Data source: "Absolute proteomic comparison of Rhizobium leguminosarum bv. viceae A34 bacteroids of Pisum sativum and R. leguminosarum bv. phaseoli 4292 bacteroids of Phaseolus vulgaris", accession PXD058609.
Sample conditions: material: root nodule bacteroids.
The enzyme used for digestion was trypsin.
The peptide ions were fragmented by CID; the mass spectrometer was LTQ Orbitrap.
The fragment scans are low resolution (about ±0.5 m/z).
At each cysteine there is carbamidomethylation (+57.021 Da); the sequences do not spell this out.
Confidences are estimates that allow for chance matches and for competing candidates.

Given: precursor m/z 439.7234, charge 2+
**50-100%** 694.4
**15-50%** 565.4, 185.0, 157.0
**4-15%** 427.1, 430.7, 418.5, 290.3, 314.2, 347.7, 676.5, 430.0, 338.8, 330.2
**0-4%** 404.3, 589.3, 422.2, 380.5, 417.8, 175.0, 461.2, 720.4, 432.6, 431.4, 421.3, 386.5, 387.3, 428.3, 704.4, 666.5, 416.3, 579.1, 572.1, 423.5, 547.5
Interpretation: ALEFQDR
Estimated probability: 99%
Modifications: none; Theoretical neutral mass: 877.4294 Da; Error: +3.3 ppm; Share of listed intensity explained: 79%; Bond coverage: 6 of 6; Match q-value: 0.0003; Taxon: Rhizobium leguminosarum; Order not fixed by the main ion series: none
Peaks accounted for: 175.0 [y(1)], 290.3 [y(2)], 418.5 [y(3)], 565.4 [y(4)], 694.4 [y(5)], 347.7 [y(5)^2+], 404.3 [y(6)^2+], 185.0 [b(2)], 314.2 [b(3)], 461.2 [b(4)], 589.3 [b(5)], 157.0 [a(2) or y(1)-18], 430.7 [p-18^2+]